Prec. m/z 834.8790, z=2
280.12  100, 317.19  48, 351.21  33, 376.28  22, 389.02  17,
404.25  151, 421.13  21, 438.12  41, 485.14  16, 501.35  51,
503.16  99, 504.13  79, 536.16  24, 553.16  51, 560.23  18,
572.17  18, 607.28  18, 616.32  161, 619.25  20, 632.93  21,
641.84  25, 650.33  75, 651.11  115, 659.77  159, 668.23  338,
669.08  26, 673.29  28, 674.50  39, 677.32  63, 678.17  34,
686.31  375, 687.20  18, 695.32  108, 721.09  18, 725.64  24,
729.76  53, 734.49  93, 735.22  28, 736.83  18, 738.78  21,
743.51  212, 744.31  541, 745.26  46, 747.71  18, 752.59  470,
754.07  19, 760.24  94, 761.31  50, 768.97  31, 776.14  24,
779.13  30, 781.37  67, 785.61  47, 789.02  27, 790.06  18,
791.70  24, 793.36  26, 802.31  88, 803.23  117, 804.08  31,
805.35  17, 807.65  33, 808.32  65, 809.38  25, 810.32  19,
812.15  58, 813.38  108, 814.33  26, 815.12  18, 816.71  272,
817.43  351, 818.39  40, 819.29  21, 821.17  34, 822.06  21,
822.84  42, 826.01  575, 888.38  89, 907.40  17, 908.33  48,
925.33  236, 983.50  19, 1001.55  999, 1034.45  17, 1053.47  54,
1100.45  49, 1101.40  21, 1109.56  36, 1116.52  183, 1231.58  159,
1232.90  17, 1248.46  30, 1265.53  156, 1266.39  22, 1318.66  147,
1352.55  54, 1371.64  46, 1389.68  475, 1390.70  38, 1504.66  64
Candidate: [+229.1629]-SSPDQSGIDDSANF (very strong)
Monoisotopic mass: 1667.7478 Da
Protein match: Guanylate-binding protein 2 (Gbp2, Q63663)
Residues: 156-169
Species: Rattus norvegicus
Precursor neutral mass: 1667.743 Da
Order not fixed by the main ion series: S6-G7, N13-F14
Marked peaks: 280.12 -> y2 | 317.19 -> b1 | 351.21 -> y3 | 376.28 -> a2 | 404.25 -> b2 | 421.13 -> y4-NH3 | 438.12 -> y4 | 501.35 -> b3 | 536.16 -> y5-NH3 | 553.16 -> y5 | 616.32 -> b4 | 650.33 -> y6-H2O | 668.23 -> y6 | 669.08 -> y6 13C | 744.31 -> b5 | 745.26 -> b5 13C | 781.37 -> y7 | 813.38 -> b6-H2O | 826.01 -> prec-H2O²⁺ | 888.38 -> b7 | 907.40 -> y9-H2O | 908.33 -> y9-NH3 | 925.33 -> y9 | 983.50 -> b8-H2O | 1001.55 -> b8 | 1053.47 -> y10 | 1116.52 -> b9 | 1231.58 -> b10 | 1248.46 -> y12-NH3 | 1265.53 -> y12 | 1266.39 -> y12 13C | 1318.66 -> b11 | 1352.55 -> y13 | 1371.64 -> b12-H2O | 1389.68 -> b12 | 1390.70 -> b12 13C

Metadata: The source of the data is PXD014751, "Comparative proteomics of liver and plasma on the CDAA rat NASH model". Species sampled: Rattus norvegicus. Sample conditions: strain: Han Wistar (RjHan:WI); time: 12 weeks on diet; diet: CDAA and CSAA animals mixed in one TMT plex. Digestion protease: trypsin. MS instrument: Orbitrap Fusion Lumos | fragmentation: CID. MS2 resolution: low (0.5 m/z tolerance).